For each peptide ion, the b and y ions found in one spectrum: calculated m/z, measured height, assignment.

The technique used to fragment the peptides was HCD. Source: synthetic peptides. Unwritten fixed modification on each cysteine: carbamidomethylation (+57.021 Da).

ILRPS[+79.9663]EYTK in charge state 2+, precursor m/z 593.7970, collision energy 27
• 147.11/79 = y1
• 227.18/10 = b2
• 248.16/66 = y2
• 383.28/100 = b3
• 411.22/35 = y3
• 480.71/10 = y7++
• 540.27/18 = y4
• 776.37/11 = b6
• 804.32/19 = y6
• 939.43/31 = b7
• 960.42/7 = y7
• 1040.48/10 = b8

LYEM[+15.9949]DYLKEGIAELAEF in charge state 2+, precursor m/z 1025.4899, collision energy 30
• 166.09/68 = y1
• 277.15/95 = b2
• 295.13/55 = y2
• 366.17/33 = y3
• 406.20/68 = b3
• 553.23/28 = b4
• 629.79/20 = b10++
• 668.26/65 = b5
• 686.33/20 = b11++
• 721.85/47 = b12++
• 786.37/93 = b13++
• 831.32/100 = b6
• 944.41/83 = b7
• 1106.57/45 = y10
• 1201.54/47 = b9
• 1258.57/60 = b10
• 1371.65/53 = b11
• 1442.69/28 = b12
• 1571.73/30 = b13

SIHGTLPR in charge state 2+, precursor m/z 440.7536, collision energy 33
• 175.12/4 = y1
• 201.12/3 = b2
• 272.17/7 = y2
• 338.18/9 = b3
• 340.70/100 = y6++
• 385.26/5 = y3
• 397.24/2 = y7++
• 486.30/15 = y4
• 496.25/1 = b5
• 543.32/100 = y5
• 680.38/35 = y6
• 706.39/2 = b7

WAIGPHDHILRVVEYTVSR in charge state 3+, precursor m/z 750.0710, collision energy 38
• 175.12/35 = y1
• 258.12/56 = b2
• 262.15/4 = y2
• 462.27/7 = y4
• 554.81/4 = y9++
• 611.35/10 = y10++
• 625.33/20 = y5
• 667.89/10 = y11++
• 736.42/100 = y12++
• 754.37/17 = y6
• 793.94/33 = y13++
• 853.44/16 = y7
• 862.47/13 = y14++
• 910.99/19 = y15++
• 939.50/58 = y16++
• 952.51/15 = y8
• 996.04/19 = y17++
• 1031.56/15 = y18++